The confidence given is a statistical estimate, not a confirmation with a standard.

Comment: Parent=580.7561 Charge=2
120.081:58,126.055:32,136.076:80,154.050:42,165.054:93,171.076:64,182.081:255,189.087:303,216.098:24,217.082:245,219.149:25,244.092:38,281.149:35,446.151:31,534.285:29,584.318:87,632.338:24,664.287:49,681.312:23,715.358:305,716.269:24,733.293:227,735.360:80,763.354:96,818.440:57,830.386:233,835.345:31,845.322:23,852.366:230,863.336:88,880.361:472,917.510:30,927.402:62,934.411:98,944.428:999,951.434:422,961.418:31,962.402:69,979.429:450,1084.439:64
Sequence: SENDMRFVY (99%)
Molecular formula: C50H73N13O17S | Precursor mass error: +0.7 ppm | Cleavages seen: 7 of 8 | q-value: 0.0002 | Protein match: Geranylgeranyl transferase type-1 subunit beta (PGGT1B, P53609) | Residues: 168-176 | Species: Homo sapiens | Precursor neutral mass: 1159.498 Da | Order taken from the database: S1-E2
Peak identities: y1+ at 182.081, y2+ at 281.149, y4+ at 584.318, y5+ at 715.358, y6+ at 830.386, y7+ at 944.428, b2+ at 217.082, b4+ at 446.151, b6+ at 733.293, b7+ at 880.361, b8+ at 979.429, y7-NH3+ at 927.402, b6-NH3+ at 716.269, b7-NH3+ at 863.336, b8-H2O+ at 961.418, b8-NH3+ at 962.402, a2+ at 189.087, a7+ at 852.366, a8+ at 951.434, internal EN-CO at 216.098, internal EN at 244.092, internal MRFV at 534.285, Imm-F at 120.081, Imm-Y at 136.076

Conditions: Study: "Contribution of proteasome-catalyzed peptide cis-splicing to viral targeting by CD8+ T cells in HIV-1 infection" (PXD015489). Sample: Homo sapiens. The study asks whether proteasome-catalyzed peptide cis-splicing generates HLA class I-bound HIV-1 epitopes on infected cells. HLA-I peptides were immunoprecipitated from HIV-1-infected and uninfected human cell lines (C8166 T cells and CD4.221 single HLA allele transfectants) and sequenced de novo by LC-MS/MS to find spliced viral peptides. Recorded for this sample: strain: C8166; material: T cell line cells; treatment: uninfected; extract: HLA class I-bound peptides (W6/32 immunoprecipitation). Digestion protocol: none (no protease). Source instrument: Orbitrap Fusion Lumos.